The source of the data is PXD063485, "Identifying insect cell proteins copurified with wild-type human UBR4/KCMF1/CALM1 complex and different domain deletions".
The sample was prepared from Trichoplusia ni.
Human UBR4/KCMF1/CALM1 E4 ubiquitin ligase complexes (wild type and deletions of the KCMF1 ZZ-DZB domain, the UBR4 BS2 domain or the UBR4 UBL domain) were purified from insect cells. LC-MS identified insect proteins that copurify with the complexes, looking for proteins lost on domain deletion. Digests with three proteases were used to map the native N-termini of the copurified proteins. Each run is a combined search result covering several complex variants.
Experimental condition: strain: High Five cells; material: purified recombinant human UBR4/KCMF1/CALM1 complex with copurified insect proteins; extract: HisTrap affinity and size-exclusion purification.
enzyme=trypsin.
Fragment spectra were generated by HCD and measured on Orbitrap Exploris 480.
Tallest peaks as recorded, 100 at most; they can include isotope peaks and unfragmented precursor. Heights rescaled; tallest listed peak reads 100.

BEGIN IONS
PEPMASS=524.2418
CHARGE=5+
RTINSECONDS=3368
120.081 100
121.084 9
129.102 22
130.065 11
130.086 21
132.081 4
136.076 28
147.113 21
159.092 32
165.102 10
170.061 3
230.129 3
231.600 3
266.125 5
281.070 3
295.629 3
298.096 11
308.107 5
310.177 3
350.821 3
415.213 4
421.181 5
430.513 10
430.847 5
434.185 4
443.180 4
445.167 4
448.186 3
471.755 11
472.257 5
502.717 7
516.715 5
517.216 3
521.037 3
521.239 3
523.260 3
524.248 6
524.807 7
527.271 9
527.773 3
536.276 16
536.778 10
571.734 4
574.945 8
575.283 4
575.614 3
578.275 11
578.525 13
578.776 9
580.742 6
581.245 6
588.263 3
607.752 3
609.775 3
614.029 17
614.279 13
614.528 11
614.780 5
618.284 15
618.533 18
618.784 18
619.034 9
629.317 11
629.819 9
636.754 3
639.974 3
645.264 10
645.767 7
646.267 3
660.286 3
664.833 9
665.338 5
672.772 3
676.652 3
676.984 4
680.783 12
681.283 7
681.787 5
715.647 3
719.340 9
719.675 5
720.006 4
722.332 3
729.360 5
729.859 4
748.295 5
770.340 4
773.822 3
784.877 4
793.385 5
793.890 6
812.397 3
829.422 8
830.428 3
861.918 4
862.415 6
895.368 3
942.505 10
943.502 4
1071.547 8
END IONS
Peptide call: FC[Carbamidomethyl]HQQGHHQEAWEIERFSYK
Conf.: almost certain
Intensity explained: 65%
Bonds covered: 12 of 19
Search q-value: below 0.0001
Measured neutral mass: 2616.173 Da
Labelled peaks: immonium F 120.081, immonium W 159.092, immonium Y 136.076, y1-H2O 129.102, y1-NH3 130.086, y1 147.113, y8 2+ 536.276, b11 2+ 680.783, int(C[Carbamidomethyl]H) 298.096, y7 2+ 471.755, y9 2+ 629.317, b10 3+ 430.513, y7 942.505, y8 2+ isotope 536.778, b10 2+ 645.264, immonium F isotope 121.084, y9 2+ isotope 629.819, y10 2+ 664.833, y8-H2O 2+ 527.271, y13 3+ 574.945, y6 829.422, y8 1071.547, b10 2+ isotope 645.767, b11 2+ isotope 681.283, y13 2+ isotope 862.415, y12 2+ isotope 793.890, b9 2+ isotope 581.245, b9 2+ 580.742, b10 3+ isotope 430.847, b8 2+ 516.715, int(HQ) 266.125, y7 2+ isotope 472.257, y12 2+ 793.385, y11 2+ 729.360, b2 308.107, b11 2+ 2nd isotope 681.787, y10 2+ isotope 665.338, b9-H2O 2+ 571.734, y13 2+ 861.918, b3 445.167, y12-NH3 2+ 784.877, y7 isotope 943.502, y13 3+ isotope 575.283, y11 2+ isotope 729.859, y6 2+ 415.213, b10 2+ 2nd isotope 646.267, b7 895.368, y13 3+ 2nd isotope 575.614, b8 2+ isotope 517.216, y2 310.177, b12 2+ 773.822, b7 2+ 448.186, y6 isotope 830.428, y8-H2O 2+ isotope 527.773, b10-NH3 2+ 636.754, y6-NH3 812.397